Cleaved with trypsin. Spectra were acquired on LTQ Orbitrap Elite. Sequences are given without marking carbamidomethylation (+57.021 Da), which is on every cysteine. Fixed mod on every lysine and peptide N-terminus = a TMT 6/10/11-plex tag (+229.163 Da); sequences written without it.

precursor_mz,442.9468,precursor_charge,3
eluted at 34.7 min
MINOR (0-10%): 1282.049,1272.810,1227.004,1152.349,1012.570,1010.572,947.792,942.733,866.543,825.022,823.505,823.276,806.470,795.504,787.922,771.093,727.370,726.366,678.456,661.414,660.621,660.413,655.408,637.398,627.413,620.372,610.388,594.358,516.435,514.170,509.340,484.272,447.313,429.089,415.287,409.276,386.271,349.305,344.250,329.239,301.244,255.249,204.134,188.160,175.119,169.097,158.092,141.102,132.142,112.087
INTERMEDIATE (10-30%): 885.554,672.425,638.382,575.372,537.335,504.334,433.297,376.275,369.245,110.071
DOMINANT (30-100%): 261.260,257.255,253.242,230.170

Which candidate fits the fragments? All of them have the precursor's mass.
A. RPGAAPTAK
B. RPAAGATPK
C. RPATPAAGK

The answer is C. For the b and y ions, the match counts are 3 for A, 2 for B and 8 for C.

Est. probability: 99%
Annotation: 376.275 is y1; 433.297 is y2; 504.334 is y3; 575.372 is y4; 672.425 is y5; 386.271 is b1; 655.408 is b4; 823.505 is b6; 415.287 is y2-H2O; 537.335 is b3-NH3; 637.398 is b4-H2O; 638.382 is b4-NH3; 806.470 is b6-NH3; 627.413 is a4; 795.504 is a6; 112.087 is immonium R-NH3; 230.170 is intact tag